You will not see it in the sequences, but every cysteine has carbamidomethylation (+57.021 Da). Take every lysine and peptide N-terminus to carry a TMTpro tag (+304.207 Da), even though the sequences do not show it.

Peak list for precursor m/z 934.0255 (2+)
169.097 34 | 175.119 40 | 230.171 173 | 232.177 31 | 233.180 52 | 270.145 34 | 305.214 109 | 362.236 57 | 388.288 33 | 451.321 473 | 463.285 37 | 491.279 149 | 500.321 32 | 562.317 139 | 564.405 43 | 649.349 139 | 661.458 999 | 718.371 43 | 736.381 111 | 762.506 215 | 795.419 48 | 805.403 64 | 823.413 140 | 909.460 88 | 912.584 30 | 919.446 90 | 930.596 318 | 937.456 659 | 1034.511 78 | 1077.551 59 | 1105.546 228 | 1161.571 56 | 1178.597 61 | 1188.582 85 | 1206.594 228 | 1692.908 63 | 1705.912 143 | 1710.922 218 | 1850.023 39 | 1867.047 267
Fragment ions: {"451.32": "y1 +K", "564.41": "y2 +I", "661.46": "y3 +P", "762.51": "y4 +T", "930.60": "y6 +PA", "362.24": "b1 +G", "491.28": "b2 +E", "562.32": "b3 +A", "649.35": "b4 +S", "736.38": "b5 +S", "823.41": "b6 +S", "937.46": "b7 +N", "1034.51": "b8 +P", "1105.55": "b9 +A", "1206.59": "b10 +T", "912.58": "y6-H2O", "718.37": "b5-H2O", "805.40": "b6-H2O", "919.45": "b7-H2O", "1188.58": "b10-H2O", "463.29": "a2", "795.42": "a6", "909.46": "a7", "1077.55": "a9", "1178.60": "a10", "1867.05": "precursor", "169.10": "internal PA", "270.15": "internal PAT", "305.21": "intact tag"}
Candidate: GEASSSNPATPIK (0.99)
Modifications: only the fixed ones
Formula: C68[13C]14H137N17[15N]4O27
Calculated monoisotopic mass: 1866.0344 Da
Backbone bonds with an ion: 12 of 12
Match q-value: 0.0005
Protein: Golgin subfamily A member 3 (GOLGA3, Q08378)
Residues: 1387-1399
Species: Homo sapiens
Observed mass: 1866.036 Da

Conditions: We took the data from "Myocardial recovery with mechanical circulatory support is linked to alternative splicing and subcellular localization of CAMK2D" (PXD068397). Biological source: Homo sapiens. The proteins underwent trypsin digestion. Which instrument? Q Exactive HF-X. Fragments with a clear isotope pattern were recalculated as singly charged ions.